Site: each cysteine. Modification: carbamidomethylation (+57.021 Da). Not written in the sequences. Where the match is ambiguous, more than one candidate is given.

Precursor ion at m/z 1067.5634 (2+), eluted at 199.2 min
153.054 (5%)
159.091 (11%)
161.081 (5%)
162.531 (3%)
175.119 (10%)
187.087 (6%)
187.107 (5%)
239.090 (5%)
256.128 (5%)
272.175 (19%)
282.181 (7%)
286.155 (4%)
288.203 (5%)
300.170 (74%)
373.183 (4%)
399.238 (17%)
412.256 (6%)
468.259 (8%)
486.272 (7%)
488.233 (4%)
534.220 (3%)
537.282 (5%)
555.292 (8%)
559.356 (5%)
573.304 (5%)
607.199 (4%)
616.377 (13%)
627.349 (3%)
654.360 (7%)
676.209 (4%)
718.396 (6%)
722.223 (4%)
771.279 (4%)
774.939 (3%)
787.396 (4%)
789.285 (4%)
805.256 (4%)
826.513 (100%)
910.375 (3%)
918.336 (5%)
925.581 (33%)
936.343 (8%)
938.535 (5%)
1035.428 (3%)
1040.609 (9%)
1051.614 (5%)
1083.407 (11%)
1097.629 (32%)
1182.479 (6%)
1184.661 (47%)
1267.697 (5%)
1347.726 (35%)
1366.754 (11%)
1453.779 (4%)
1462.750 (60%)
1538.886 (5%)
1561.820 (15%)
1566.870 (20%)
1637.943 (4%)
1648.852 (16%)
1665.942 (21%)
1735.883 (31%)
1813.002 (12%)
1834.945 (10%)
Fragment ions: 175.12: y1 +R; 288.20: y2 +L; 559.36: y5 +GTI; 616.38: y6 +G; 826.51: y8 +PL; 925.58: y9 +V; 1040.61: y10 +D; 1097.63: y11 +G; 1184.66: y12 +S; 1347.73: y13 +Y; 1462.75: y14 +D; 1561.82: y15 +V; 1648.85: y16 +S; 1735.88: y17 +S; 1834.95: y18 +V; 300.17: b2 +LW; 399.24: b3 +V; 486.27: b4 +S; 573.30: b5 +S; 787.40: b7 +VD; 468.26: b4-H2O; 555.29: b5-H2O; 654.36: b6-H2O; 272.18: a2; 187.11: internal VS; 286.16: internal WV; 373.18: internal WVS; 159.09: W immonium
Rank 1: LWVSSVDYSGDVPLGGTILR (high, 99%)
Modifications: none; Molecular formula: C97H152N24O30; Calculated mass: 2133.1106 Da; Explained intensity: 73%; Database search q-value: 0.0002; Residues whose order the peaks leave open: L1-W2, P13-L14, G16-I18

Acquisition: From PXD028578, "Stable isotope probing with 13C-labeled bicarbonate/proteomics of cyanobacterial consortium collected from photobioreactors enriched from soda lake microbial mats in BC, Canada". This one is from Phormidium sp. OSCR. Experimental condition: material: cell pellet; treatment: 13C-bicarbonate (2% 13C); setting: stirred photobioreactor, 16:8 h light:dark. The proteins had been digested by trypsin. Instrument and fragmentation method: Q Exactive, HCD.